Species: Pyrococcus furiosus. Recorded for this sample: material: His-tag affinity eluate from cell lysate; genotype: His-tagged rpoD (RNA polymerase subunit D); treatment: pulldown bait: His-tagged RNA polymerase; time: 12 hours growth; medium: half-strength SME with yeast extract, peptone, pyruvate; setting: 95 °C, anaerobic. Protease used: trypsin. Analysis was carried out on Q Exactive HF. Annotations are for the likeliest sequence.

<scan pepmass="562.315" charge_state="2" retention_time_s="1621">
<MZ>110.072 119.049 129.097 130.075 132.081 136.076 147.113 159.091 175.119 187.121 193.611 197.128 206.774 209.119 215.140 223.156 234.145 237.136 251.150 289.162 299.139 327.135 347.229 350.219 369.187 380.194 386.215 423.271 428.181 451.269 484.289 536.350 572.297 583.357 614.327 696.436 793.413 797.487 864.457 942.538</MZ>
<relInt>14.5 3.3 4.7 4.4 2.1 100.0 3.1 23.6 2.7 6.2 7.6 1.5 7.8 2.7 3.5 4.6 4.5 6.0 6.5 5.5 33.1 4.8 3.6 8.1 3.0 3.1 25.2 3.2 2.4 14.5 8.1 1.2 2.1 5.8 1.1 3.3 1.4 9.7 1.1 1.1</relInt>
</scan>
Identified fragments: 147.113 is y1 +K, 234.145 is y2 +S, 347.229 is y3 +I, 484.289 is y4 +H, 583.357 is y5 +V, 696.436 is y6 +I, 797.487 is y7 +T, 327.135 is b2 +YY, 428.181 is b3 +T, 942.538 is y8-H2O, 380.194 is b6-H2O++, 299.139 is a2, 197.128 is int(TI-H2O), 215.140 is int(TI), 223.156 is int(HI-CO), 237.136 is int(VH), 251.150 is int(HI), 350.219 is int(IVH), 451.269 is int(TIVH), 110.072 is H immonium, 136.076 is Y immonium
Possible peptides:
1. YYTIVHISK, probability 99%
Mods: none
Chemical formula: C54H82N12O14
Calculated mass: 1122.6073 Da
Explained intensity: 69%
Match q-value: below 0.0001
Protein match: DNA-directed RNA polymerase subunit Rpo3 (rpo3, Q8U0E4)
Residues: 157-165
Observed mass: 1122.615 Da